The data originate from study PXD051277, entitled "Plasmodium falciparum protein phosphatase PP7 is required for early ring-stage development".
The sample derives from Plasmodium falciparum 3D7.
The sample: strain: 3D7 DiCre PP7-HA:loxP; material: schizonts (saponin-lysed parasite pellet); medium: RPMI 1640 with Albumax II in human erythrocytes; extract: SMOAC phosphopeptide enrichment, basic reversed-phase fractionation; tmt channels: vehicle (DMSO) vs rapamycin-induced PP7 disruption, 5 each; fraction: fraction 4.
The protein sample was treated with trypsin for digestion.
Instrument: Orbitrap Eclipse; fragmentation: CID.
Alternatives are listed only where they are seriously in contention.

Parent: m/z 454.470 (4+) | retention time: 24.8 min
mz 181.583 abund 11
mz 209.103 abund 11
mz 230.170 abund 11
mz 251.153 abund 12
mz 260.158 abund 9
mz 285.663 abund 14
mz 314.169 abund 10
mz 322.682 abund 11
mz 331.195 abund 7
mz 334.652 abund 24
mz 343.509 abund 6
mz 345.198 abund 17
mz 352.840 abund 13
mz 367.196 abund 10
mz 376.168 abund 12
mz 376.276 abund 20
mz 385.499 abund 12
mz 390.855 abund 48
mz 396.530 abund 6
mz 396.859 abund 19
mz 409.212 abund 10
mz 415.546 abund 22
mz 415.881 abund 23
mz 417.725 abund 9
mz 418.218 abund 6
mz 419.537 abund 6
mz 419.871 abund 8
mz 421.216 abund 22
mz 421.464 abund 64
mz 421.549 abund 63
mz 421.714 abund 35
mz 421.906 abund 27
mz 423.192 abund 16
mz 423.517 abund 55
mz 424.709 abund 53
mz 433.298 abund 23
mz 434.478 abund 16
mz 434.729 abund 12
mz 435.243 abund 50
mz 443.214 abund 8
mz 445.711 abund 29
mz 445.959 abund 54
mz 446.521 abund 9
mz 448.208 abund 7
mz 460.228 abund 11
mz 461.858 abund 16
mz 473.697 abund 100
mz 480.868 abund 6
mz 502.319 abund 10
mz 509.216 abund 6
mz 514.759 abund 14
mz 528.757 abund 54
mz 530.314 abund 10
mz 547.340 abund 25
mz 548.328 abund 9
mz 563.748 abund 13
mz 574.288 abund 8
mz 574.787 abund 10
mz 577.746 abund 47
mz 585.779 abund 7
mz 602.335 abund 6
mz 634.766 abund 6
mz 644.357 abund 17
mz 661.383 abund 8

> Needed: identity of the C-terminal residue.
Lysine [K].

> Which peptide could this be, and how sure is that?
{"(tmt)-DRS(ph)YDAHNNGK(tmt)": 0.99}

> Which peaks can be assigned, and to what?
209.103	int(AH)
230.170	cleaved tag
251.153	b2^2
285.663	b3-98^2
322.682	y4-17^2
331.195	y4^2
334.652	b3^2
345.198	b1
367.196	b4-98^2
376.276	y1
385.499	b7^3
423.517	b8^3
424.709	b5-98^2
433.298	y2
435.243	y6^2
460.228	b6-98^2
473.697	b5^2
509.216	b6^2
528.757	b7-98^2
530.314	y3-17
547.340	y3
574.288	y8^2
574.787	y8^2 M+1
577.746	b7^2
585.779	b8-98^2
634.766	b8^2
644.357	y4-17
661.383	y4